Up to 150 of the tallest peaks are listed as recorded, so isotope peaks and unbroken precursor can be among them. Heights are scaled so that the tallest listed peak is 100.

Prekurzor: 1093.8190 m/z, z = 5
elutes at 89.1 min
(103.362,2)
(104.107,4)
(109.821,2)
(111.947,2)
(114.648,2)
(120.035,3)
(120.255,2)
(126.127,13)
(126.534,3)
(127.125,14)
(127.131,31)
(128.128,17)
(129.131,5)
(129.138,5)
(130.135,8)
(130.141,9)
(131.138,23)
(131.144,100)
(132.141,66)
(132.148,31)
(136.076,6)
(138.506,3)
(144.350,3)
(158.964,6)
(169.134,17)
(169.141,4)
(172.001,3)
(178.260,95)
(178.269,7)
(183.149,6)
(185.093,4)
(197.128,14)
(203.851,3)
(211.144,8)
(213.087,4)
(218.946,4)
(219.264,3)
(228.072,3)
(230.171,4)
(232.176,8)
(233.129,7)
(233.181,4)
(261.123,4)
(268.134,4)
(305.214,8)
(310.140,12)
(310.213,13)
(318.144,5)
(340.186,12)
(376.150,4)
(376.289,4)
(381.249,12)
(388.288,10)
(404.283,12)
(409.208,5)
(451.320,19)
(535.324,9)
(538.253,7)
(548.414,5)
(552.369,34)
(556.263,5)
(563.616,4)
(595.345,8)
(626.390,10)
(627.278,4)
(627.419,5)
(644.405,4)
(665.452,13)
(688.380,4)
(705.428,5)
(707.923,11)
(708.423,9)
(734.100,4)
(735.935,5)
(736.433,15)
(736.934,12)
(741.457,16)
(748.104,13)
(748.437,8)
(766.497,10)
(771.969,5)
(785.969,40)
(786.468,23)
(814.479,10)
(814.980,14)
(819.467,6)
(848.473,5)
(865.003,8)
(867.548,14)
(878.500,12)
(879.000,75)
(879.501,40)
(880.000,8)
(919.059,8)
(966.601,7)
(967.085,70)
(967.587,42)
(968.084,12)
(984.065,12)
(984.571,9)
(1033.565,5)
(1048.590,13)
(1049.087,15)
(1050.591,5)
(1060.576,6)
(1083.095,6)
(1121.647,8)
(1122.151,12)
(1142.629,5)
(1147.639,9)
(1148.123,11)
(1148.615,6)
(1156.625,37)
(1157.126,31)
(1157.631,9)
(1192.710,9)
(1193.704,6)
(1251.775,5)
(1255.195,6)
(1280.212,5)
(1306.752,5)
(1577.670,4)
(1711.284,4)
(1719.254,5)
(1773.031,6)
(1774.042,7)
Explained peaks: 451.320 -> y1; 552.369 -> y2; 665.452 -> y3; 766.497 -> y4; 867.548 -> y5; 1192.710 -> y8; 1306.752 -> y9; 967.085 -> y12^2; 1121.647 -> y15^2; 748.104 -> y15^3; 1280.212 -> y18^2; 404.283 -> b1; 535.324 -> b2; 705.428 -> b4; 819.467 -> b5; 1251.775 -> b6; 626.390 -> b6^2; 707.923 -> b7^2; 736.433 -> b8^2; 785.969 -> b9^2; 814.479 -> b10^2; 879.000 -> b11^2; 984.065 -> b13^2; 1048.590 -> b14^2; 1156.625 -> b16^2; 1083.095 -> b15-H2O^2; 1148.123 -> b16-NH3^2; 376.289 -> a1; 169.134 -> PV-CO internal; 183.149 -> PL-CO internal; 185.093 -> DP-CO internal; 197.128 -> PV internal; 211.144 -> PL internal; 213.087 -> DP internal; 233.129 -> PY-CO internal; 261.123 -> PY internal; 310.140 -> PPD internal; 310.213 -> PVL internal; 318.144 -> PYG internal; 340.186 -> EPL internal; 376.150 -> DPY internal; 381.249 -> PVLA internal; 556.263 -> PLESE internal; 595.345 -> PVLAVD internal; 627.278 -> PYGPPD internal; 627.419 -> PPK(+304.21) internal; 644.405 -> PK(+304.21)N internal; 741.457 -> PPK(+304.21)N internal; 136.076 -> imm. Y; 305.214 -> intact tag; 126.127 -> reporter ion; 127.125 -> reporter ion; 127.131 -> reporter ion; 128.128 -> reporter ion; 129.131 -> reporter ion; 129.138 -> reporter ion; 130.135 -> reporter ion; 130.141 -> reporter ion; 131.138 -> reporter ion; 131.144 -> reporter ion; 132.141 -> reporter ion; 132.148 -> reporter ion; 708.423 -> b7^2 13C; 736.934 -> b8^2 13C; 748.437 -> y15^3 13C; 786.468 -> b9^2 13C; 814.980 -> b10^2 13C; 879.501 -> b11^2 13C; 880.000 -> b11^2 13C2; 967.587 -> y12^2 13C; 968.084 -> y12^2 13C2; 984.571 -> b13^2 13C; 1049.087 -> b14^2 13C; 1122.151 -> y15^2 13C; 1148.615 -> b16-NH3^2 13C; 1157.126 -> b16^2 13C; 1157.631 -> b16^2 13C2; 1193.704 -> y8 13C
Top candidate: (+304.21)-VMAVNK(+304.21)YGVGEPLESEPVLAVDPYGPPDPPK(+304.21)NPEVTTITK(+304.21) [good, 90%]
Chemical formula: C224[13C]28H403N49[15N]8O73S; Calculated monoisotopic mass: 5463.9998 Da; Species: Mus musculus; Measured neutral mass: 5464.059 Da

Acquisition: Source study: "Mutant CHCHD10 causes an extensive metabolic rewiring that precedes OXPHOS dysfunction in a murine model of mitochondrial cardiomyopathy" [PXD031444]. Origin (species): Mus musculus. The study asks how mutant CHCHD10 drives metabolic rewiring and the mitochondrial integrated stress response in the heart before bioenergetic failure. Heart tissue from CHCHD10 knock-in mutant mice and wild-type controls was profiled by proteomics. Recorded for this sample: material: heart. Proteins were proteolysed with trypsin. Note that the data were acquired on Orbitrap Fusion Lumos with HCD fragmentation.